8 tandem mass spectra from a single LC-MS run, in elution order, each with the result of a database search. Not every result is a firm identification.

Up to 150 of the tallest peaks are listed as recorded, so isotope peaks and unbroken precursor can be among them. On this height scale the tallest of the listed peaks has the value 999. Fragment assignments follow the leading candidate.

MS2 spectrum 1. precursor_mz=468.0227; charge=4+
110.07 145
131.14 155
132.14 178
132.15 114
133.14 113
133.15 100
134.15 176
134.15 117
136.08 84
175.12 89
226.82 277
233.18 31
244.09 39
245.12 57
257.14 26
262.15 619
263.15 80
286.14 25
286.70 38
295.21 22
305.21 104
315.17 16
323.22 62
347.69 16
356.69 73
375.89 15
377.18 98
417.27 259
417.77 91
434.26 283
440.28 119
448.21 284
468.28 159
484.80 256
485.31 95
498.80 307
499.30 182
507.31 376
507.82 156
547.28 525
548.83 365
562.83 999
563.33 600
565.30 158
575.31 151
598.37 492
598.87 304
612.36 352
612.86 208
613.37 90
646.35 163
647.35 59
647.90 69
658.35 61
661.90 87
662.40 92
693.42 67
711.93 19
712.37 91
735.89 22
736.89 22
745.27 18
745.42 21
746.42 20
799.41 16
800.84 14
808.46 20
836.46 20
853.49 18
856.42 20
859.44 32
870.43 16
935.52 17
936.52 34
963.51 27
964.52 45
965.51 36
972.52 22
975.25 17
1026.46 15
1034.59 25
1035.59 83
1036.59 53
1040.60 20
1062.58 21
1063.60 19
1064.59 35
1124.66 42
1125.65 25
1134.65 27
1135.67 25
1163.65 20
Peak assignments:
y1: 175.12
y2: 262.15
y3: 377.18
y4: 448.21
y5: 547.28
y6: 646.35
y7: 745.42
b2²⁺: 295.21
b4²⁺: 417.27
b5²⁺: 498.80
b6: 1124.66
b6²⁺: 562.83
b7²⁺: 612.36
b8²⁺: 661.90
y2-NH3: 245.12
y6-NH3²⁺: 315.17
b2-NH3²⁺: 286.70
int VAD: 286.14
imm. Y: 136.08
cleaved tag: 305.21
reporter ion: 131.14
reporter ion: 132.14
reporter ion: 132.15
reporter ion: 133.14
reporter ion: 133.15
reporter ion: 134.15
reporter ion: 134.15
y2+i: 263.15
b4²⁺+i: 417.77
b5²⁺+i: 499.30
b6²⁺+i: 563.33
b7²⁺+i: 612.86
b7²⁺+2i: 613.37
y6+i: 647.35
b8²⁺+i: 662.40
y7+i: 746.42
Peptide call: K[TMTpro]RPFYQVVVADSR
Conf.: 0.85
Other possibilities: [TMTpro]-KRPFYQVVVADSR, 0.10
Chemical formula: C79[13C]7H138N22[15N]2O22 | Bond coverage: 10 of 12 | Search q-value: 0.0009

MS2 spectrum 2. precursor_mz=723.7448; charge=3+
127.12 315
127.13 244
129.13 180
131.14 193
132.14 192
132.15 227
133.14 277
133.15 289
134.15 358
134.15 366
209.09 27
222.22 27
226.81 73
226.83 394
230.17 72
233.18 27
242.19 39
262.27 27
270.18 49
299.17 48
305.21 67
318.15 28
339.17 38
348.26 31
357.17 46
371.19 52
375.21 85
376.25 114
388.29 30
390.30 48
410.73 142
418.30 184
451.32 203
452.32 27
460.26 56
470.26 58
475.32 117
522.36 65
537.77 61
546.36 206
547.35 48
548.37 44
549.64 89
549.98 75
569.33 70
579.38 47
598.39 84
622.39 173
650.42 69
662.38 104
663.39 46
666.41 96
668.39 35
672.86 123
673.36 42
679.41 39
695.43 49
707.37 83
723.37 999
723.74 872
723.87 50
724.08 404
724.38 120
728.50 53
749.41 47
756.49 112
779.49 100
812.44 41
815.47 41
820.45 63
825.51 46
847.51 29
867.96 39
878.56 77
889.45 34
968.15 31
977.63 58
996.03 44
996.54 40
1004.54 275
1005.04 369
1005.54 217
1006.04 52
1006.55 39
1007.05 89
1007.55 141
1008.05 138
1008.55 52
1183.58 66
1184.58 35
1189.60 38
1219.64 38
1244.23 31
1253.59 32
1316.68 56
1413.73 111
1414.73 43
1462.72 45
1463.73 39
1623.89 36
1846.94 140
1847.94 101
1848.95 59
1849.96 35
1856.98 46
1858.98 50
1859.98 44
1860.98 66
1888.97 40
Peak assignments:
y1: 451.32
y2: 598.39
y5: 825.51
y9: 1316.68
y10: 1413.73
y10²⁺: 707.37
y12²⁺: 812.44
b1: 418.30
b2: 546.36
b4: 756.49
y7-NH3²⁺: 537.77
y13-NH3²⁺: 867.96
a1: 390.30
a4: 728.50
precursor³⁺: 723.74
cleaved tag: 305.21
reporter ion: 127.12
reporter ion: 127.13
reporter ion: 129.13
reporter ion: 131.14
reporter ion: 132.14
reporter ion: 132.15
reporter ion: 133.14
reporter ion: 133.15
reporter ion: 134.15
reporter ion: 134.15
y1+i: 452.32
precursor³⁺+i: 724.08
y10+i: 1414.73
Peptide call: [TMTpro]-IQPLPPQEDGAVFK[TMTpro], carrying a sodium ion in place of a proton (+21.982 Da) at an undetermined site
Conf.: 0.90

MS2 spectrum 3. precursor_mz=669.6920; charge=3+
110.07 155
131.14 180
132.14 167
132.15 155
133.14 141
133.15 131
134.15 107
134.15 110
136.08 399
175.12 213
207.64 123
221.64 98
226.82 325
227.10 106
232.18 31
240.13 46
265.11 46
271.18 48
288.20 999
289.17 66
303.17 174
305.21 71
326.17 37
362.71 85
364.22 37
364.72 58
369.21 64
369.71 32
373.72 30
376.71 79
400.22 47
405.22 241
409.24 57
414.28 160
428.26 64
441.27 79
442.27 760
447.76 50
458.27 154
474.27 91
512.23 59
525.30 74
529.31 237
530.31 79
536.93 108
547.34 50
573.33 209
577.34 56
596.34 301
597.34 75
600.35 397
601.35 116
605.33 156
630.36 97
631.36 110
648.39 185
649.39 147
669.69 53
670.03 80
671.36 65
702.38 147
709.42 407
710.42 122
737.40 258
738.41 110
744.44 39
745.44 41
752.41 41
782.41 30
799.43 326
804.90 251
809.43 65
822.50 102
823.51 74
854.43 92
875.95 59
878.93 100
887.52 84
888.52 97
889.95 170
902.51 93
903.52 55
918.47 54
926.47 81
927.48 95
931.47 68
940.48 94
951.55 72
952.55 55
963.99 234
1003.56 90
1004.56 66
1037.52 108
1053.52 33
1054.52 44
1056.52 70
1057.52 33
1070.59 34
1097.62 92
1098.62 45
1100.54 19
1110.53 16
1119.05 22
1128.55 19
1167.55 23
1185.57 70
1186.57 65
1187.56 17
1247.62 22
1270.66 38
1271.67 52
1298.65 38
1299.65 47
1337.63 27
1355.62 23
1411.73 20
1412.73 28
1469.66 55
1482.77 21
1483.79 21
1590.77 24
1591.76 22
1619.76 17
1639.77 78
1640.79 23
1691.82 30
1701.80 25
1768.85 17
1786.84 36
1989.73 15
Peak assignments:
y1: 175.12
y4: 458.27
y5: 529.31
y6: 600.35
y7: 737.40
y7²⁺: 369.21
y8: 927.48
y9: 1056.52
y10: 1185.57
y11: 1298.65
y12: 1411.73
y13: 1482.77
b2: 525.30
b3: 596.34
b4: 709.42
b5: 822.50
b6: 951.55
b8: 1270.66
y10-H2O: 1167.55
precursor³⁺: 669.69
int AAP: 240.13
imm. H: 110.07
imm. Y: 136.08
cleaved tag: 305.21
reporter ion: 131.14
reporter ion: 132.14
reporter ion: 132.15
reporter ion: 133.14
reporter ion: 133.15
reporter ion: 134.15
reporter ion: 134.15
y7²⁺+i: 369.71
y5+i: 530.31
b3+i: 597.34
y6+i: 601.35
precursor³⁺+i: 670.03
b4+i: 710.42
y7+i: 738.41
b5+i: 823.51
b6+i: 952.55
y9+i: 1057.52
y10+i: 1186.57
y10+2i: 1187.56
b8+i: 1271.67
y11+i: 1299.65
y12+i: 1412.73
Peptide call: [TMTpro]-GYALLEEW[Trp->Kynurenin]HAAPSVR
Conf.: 0.90
Chemical formula: C85[13C]7H140N22[15N]2O26 | Bond coverage: 11 of 14 | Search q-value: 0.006

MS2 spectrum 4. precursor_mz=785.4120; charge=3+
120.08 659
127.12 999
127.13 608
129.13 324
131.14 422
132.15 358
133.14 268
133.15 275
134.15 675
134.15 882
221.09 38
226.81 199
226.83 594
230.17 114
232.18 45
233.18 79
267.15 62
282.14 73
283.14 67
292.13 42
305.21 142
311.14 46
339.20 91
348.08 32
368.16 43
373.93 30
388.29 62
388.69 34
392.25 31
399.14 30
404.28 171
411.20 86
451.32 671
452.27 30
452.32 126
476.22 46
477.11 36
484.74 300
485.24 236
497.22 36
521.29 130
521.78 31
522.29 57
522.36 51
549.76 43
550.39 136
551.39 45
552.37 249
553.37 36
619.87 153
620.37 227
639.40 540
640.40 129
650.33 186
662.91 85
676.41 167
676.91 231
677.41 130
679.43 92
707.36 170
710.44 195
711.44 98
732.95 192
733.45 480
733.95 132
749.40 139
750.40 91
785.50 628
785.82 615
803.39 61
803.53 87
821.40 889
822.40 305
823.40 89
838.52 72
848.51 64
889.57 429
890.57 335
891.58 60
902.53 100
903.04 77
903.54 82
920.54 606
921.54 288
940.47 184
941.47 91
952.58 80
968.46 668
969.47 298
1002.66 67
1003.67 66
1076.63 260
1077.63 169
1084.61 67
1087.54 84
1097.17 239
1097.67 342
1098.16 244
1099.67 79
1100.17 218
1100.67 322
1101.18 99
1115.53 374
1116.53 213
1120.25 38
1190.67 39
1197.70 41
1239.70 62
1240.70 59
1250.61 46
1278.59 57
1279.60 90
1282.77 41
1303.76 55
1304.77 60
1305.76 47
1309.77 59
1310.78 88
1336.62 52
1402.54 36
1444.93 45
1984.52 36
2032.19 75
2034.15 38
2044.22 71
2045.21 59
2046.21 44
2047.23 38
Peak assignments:
y1: 451.32
y2: 552.37
y3: 639.40
y4: 710.44
y6: 920.54
y8: 1076.63
y9: 1239.70
b1: 392.25
b2: 521.29
b3: 650.33
b4: 707.36
b5: 821.40
b6: 968.46
b7: 1115.53
b8: 1278.59
y6-H2O: 902.53
b5-H2O: 803.39
a6: 940.47
a7: 1087.54
int YG: 221.09
int E[Dehydrated]VA: 282.14
int FY-CO: 283.14
int FY: 311.14
int FYG: 368.16
imm. F: 120.08
cleaved tag: 305.21
reporter ion: 127.12
reporter ion: 127.13
reporter ion: 129.13
reporter ion: 131.14
reporter ion: 132.15
reporter ion: 133.14
reporter ion: 133.15
reporter ion: 134.15
reporter ion: 134.15
y1+i: 452.32
b2+i: 522.29
y2+i: 553.37
y3+i: 640.40
y4+i: 711.44
b5+i: 822.40
b5+2i: 823.40
y6+i: 921.54
a6+i: 941.47
b6+i: 969.47
y8+i: 1077.63
b7+i: 1116.53
y9+i: 1240.70
Peptide call: [TMTpro]-SEEGNFFYGVE[Dehydrated]VASTK[TMTpro]
Conf.: 0.90
Chemical formula: C95[13C]14H162N20[15N]4O33 | Bond coverage: 13 of 15 | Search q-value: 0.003

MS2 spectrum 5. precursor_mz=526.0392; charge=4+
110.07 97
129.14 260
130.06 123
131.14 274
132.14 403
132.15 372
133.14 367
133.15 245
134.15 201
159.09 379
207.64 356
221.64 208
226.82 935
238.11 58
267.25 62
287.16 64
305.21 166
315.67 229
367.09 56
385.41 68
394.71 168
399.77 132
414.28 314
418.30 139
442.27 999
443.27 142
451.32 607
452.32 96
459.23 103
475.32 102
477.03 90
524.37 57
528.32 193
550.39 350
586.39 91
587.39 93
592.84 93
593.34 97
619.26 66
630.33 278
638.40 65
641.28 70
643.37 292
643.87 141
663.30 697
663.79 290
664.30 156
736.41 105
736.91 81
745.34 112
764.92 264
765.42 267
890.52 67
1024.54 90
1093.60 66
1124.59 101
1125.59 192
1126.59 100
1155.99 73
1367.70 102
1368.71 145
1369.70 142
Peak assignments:
y1: 451.32
y2: 550.39
y7²⁺: 528.32
y8²⁺: 592.84
y9²⁺: 643.37
y10²⁺: 736.41
y11²⁺: 764.92
b1: 442.27
b1²⁺: 221.64
b2²⁺: 287.16
b3: 630.33
b3²⁺: 315.67
b5²⁺: 459.23
b9²⁺: 663.30
a1: 414.28
imm. H: 110.07
imm. W: 159.09
cleaved tag: 305.21
reporter ion: 129.14
reporter ion: 131.14
reporter ion: 132.14
reporter ion: 132.15
reporter ion: 133.14
reporter ion: 133.15
reporter ion: 134.15
b1+i: 443.27
y1+i: 452.32
y8²⁺+i: 593.34
y9²⁺+i: 643.87
b9²⁺+i: 663.79
b9²⁺+2i: 664.30
y10²⁺+i: 736.91
y11²⁺+i: 765.42
Peptide call: [TMTpro]-HMGWTEAADLIVK[TMTpro] with a sodium ion in place of a proton (+21.982 Da); the site is not settled
Conf.: 0.90

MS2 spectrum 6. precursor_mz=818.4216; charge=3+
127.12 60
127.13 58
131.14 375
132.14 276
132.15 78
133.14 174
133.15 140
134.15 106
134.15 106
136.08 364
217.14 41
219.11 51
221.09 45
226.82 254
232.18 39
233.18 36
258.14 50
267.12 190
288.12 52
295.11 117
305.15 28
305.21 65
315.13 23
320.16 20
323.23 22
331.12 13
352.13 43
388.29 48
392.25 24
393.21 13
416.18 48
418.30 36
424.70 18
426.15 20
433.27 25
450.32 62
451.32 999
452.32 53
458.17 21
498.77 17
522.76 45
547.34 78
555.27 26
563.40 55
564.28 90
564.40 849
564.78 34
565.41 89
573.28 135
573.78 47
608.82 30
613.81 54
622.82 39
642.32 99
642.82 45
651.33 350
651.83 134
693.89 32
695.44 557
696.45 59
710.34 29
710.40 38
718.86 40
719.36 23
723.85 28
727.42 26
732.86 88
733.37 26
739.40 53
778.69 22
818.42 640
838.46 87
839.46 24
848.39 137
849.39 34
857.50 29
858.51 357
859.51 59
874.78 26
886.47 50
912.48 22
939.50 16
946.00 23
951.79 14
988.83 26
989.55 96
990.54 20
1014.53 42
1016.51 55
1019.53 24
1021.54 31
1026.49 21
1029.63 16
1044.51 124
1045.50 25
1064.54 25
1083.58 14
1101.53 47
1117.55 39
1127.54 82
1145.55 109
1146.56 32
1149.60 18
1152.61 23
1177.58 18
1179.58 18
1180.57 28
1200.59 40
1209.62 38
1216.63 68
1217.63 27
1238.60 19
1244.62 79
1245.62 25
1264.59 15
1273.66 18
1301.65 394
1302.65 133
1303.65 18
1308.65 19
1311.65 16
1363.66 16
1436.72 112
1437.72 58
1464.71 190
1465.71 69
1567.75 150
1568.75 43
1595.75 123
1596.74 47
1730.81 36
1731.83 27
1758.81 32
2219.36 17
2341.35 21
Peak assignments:
y1: 451.32
y2: 564.40
y3: 695.44
y4: 858.51
y5: 989.55
y6: 1152.61
y7: 1209.62
y13²⁺: 946.00
y14²⁺: 1019.53
y15²⁺: 1083.58
b3: 288.12
b4: 416.18
b7: 848.39
b7²⁺: 424.70
b9: 1044.51
b9²⁺: 522.76
b10: 1145.55
b10²⁺: 573.28
b11: 1244.62
b11²⁺: 622.82
b12: 1301.65
b12²⁺: 651.33
b13: 1464.71
b13²⁺: 732.86
b14: 1595.75
b15: 1758.81
b10-H2O: 1127.54
b10-H2O²⁺: 564.28
b11-H2O²⁺: 613.81
b12-H2O²⁺: 642.32
b13-H2O²⁺: 723.85
a9: 1016.51
a11: 1216.63
a12: 1273.66
a13: 1436.72
a14: 1567.75
a15: 1730.81
precursor³⁺: 818.42
int GY: 221.09
int TVG: 258.14
int YM-CO: 267.12
int YM: 295.11
int GEQ: 315.13
int VGY: 320.16
int GYM: 352.13
int MYM: 426.15
int YMY: 458.17
imm. Y: 136.08
cleaved tag: 305.21
reporter ion: 127.12
reporter ion: 127.13
reporter ion: 131.14
reporter ion: 132.14
reporter ion: 132.15
reporter ion: 133.14
reporter ion: 133.15
reporter ion: 134.15
reporter ion: 134.15
y1+i: 452.32
y2+i: 565.41
b10²⁺+i: 573.78
b12²⁺+i: 651.83
y3+i: 696.45
b7+i: 849.39
y4+i: 859.51
y5+i: 990.54
b9+i: 1045.50
b10+i: 1146.56
a11+i: 1217.63
b12+i: 1302.65
b12+2i: 1303.65
a13+i: 1437.72
b13+i: 1465.71
a14+i: 1568.75
a15+i: 1731.83
Peptide call: TGEQFERPVTVGYMYMLK[TMTpro]
Conf.: 0.99
Chemical formula: C105[13C]7H174N24[15N]2O31S2 | Bond coverage: 13 of 17 | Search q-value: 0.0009

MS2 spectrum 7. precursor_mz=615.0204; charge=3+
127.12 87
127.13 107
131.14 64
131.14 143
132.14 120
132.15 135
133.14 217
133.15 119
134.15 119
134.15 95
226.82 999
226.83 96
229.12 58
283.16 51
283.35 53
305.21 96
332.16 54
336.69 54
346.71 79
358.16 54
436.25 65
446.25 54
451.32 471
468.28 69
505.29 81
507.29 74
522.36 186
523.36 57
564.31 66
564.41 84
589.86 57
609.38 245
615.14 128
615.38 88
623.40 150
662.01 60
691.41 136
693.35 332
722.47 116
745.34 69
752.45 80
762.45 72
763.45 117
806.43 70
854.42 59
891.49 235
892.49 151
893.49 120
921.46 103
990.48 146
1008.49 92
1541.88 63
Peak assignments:
y1: 451.32
y2: 522.36
y3: 609.38
y4: 722.47
b1: 436.25
b2: 564.31
b3: 693.35
b4: 806.43
b5: 921.46
b6: 1008.49
b6-H2O: 990.48
int Q[Deamidated]LD: 358.16
cleaved tag: 305.21
reporter ion: 127.12
reporter ion: 127.13
reporter ion: 131.14
reporter ion: 131.14
reporter ion: 132.14
reporter ion: 132.15
reporter ion: 133.14
reporter ion: 133.15
reporter ion: 134.15
reporter ion: 134.15
y2+i: 523.36
Peptide call: [TMTpro]-MQQ[Deamidated]LDSIISAK[TMTpro]
Conf.: 0.95
Chemical formula: C68[13C]14H141N15[15N]4O25S | Bond coverage: 10 of 10 | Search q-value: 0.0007

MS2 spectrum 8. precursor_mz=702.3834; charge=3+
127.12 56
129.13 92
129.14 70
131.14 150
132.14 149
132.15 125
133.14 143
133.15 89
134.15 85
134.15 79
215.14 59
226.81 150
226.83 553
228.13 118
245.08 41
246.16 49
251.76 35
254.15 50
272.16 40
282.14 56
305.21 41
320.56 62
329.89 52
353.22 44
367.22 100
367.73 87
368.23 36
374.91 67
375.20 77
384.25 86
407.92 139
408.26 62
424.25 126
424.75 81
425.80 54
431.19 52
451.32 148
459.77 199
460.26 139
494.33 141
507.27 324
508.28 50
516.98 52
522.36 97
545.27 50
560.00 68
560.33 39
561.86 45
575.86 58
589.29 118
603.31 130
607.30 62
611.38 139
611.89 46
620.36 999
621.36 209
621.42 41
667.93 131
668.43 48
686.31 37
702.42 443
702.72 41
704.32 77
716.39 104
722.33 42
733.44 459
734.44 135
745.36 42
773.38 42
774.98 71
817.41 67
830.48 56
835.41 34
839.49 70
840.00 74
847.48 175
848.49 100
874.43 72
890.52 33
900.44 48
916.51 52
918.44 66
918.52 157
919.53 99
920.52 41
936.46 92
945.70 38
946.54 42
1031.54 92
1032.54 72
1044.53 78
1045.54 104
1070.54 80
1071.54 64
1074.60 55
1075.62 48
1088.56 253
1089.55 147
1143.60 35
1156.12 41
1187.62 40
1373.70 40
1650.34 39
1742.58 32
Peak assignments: -
Peptide call: no peptide assigned

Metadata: Peptides were produced with trypsin as the protease. Spectra from Orbitrap Fusion Lumos.